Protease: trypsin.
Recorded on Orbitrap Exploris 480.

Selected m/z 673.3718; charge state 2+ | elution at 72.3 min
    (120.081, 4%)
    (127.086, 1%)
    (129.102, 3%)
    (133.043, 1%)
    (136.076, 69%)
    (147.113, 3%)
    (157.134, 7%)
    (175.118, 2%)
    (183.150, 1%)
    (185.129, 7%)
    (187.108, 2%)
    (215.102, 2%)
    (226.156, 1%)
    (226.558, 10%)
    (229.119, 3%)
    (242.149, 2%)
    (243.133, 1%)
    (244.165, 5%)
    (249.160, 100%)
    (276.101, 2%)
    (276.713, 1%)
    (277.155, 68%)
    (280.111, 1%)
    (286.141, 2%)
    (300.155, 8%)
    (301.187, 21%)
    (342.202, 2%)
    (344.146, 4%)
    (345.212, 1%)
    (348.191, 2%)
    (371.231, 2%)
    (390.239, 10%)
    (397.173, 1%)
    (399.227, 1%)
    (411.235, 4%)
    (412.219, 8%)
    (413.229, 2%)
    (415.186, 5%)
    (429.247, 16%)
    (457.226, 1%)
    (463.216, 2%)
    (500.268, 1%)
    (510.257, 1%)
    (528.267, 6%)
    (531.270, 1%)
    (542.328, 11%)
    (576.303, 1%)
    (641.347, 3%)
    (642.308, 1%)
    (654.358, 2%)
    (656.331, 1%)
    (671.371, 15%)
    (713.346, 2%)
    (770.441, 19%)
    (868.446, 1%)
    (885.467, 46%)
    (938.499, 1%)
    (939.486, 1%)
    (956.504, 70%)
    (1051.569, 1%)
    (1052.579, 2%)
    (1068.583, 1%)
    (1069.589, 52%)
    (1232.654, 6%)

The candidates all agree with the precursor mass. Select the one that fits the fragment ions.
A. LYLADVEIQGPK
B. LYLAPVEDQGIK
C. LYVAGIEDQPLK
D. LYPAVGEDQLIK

Selected: A, LYLADVEIQGPK. b and y ions matched in the spectrum: 14 for A, 7 for B, 4 for C and 4 for D.

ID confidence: 99%
Assignments: y1 147.113; y2 244.165; y3 301.187; y4 429.247; y5 542.328; y6 671.371; y7 770.441; y8 885.467; y9 956.504; y10 1069.589; y11 1232.654; b2 277.155; b3 390.239; b5 576.303; y1-H2O 129.102; y2-H2O 226.156; y4-H2O 411.235; y4-NH3 412.219; y8-NH3 868.446; y9-H2O 938.499; y9-NH3 939.486; y10-H2O 1051.569; a2 249.160; internal LA-CO 157.134; internal LA 185.129; internal DV-CO 187.108; internal DV 215.102; internal VE 229.119; internal IQ 242.149; internal EI 243.133; internal ADV 286.141; internal LAD 300.155; internal VEI 342.202; internal DVE 344.146; internal YLA 348.191; internal ADVE 415.186; internal DVEI 457.226; internal YLAD 463.216; Imm-Y 136.076; y10-H2O isotope 1052.579